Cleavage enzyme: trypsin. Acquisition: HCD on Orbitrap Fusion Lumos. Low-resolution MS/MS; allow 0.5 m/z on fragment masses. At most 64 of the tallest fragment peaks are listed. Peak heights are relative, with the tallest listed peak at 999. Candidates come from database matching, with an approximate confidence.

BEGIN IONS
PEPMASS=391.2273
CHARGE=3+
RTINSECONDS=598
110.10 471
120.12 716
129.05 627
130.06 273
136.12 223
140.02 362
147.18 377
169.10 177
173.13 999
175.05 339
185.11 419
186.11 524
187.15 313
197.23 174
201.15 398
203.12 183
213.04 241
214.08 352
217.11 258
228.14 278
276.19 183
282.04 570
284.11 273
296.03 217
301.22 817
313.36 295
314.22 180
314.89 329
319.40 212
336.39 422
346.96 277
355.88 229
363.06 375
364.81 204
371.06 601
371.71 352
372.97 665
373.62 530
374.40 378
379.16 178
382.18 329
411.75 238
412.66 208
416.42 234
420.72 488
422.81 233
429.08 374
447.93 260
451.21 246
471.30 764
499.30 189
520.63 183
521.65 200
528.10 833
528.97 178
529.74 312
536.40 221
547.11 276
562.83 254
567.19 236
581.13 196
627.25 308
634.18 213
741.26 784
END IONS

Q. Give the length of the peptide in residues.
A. It contains 11 residues.

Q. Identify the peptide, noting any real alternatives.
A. ETTVNVVKPGK - very strong

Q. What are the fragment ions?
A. 147.18: y1; 301.22: y3; 371.06: y7^2; 420.72: y8^2; 429.08: y4; 471.30: y9^2; 521.65: y10^2; 528.10: y5; 528.97: y5 M+1; 627.25: y6; 741.26: y7

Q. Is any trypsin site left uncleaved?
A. None present.

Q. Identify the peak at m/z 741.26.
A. Identity of m/z 741.26: y7 - the last 7 residues (NVVKPGK), charge 1+.

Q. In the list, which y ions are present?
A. y1, y3, y4, y5, y6, y7, y8, y9 and y10.